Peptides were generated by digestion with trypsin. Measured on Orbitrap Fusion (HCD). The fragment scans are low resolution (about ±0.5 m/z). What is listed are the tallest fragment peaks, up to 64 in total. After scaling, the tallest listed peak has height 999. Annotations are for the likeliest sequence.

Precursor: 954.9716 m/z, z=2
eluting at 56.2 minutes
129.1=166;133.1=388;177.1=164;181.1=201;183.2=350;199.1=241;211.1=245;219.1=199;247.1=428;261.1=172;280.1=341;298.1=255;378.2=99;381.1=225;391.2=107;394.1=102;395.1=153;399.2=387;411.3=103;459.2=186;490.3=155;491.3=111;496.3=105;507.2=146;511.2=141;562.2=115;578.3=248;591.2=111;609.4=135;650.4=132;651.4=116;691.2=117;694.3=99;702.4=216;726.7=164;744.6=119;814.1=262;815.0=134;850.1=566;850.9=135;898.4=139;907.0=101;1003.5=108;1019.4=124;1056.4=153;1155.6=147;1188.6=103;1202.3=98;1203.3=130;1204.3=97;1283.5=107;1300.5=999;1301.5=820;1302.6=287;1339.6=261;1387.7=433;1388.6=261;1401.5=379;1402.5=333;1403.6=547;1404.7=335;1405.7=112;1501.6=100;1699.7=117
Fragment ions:
261.1 y2 +NK
511.2 y4 +SY
898.4 y8
1056.4 y10 +SA
1203.3 y11 +F
1300.5 y12 +P
1401.5 y13 +T
850.1 y16^2 +PTV
211.1 b2 +PL
609.4 b6
129.1 y1-H2O
391.2 b4-H2O
490.3 b5-H2O
591.2 b6-H2O
183.2 a2
280.1 a3
381.1 a4
1283.5 b13 or y12-NH3
1204.3 y11 M+1
1301.5 y12 M+1
1402.5 y13 M+1
Ranked matches:
- PLPTVTPFSASNADSYNK (very strong)
Modifications: none
Elemental formula: C85H129N21O29
Bond coverage: 8 of 17
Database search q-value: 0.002
Order taken from the database: P1-L2, P3-V5, S9-A10, S11-D14, S15-Y16, N17-K18